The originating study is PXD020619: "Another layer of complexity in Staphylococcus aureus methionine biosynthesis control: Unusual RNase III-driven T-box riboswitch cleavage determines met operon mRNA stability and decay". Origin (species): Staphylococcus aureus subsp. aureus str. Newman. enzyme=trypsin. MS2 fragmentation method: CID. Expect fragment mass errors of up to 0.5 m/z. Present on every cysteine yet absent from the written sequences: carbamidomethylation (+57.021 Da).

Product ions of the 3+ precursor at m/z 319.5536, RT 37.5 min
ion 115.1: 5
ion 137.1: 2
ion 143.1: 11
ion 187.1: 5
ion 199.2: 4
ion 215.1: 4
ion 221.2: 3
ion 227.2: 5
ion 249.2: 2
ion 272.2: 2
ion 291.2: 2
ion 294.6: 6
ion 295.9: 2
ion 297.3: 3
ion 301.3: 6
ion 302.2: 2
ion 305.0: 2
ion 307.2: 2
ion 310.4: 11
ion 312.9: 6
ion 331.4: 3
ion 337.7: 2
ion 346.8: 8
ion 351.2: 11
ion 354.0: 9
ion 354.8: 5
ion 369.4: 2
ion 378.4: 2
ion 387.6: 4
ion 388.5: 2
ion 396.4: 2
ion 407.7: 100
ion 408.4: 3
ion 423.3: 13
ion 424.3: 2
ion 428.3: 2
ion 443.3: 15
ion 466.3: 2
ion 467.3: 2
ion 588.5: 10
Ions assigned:
  378.4 y3 +SK(+8.01)K(+8.01)
  588.5 y5 +PL
  407.7 y7 2+ +IL
  443.3 y8 2+ +A
  143.1 b2 +AA
  466.3 b5 +ILP
  115.1 a2
  351.2 y6 2+ or b4-H2O
Best match: AAILPLSK(+8.01)K(+8.01) (prob. 99%)
PTMs: a heavy SILAC label on K8 and a heavy SILAC label on K9; Molecular formula: C32[13C]12H81N7[15N]4O11; Intensity explained: 56%; Protein's organism: Staphylococcus aureus; Neutral mass: 955.639 Da; Stretches of unproven order: S7-K9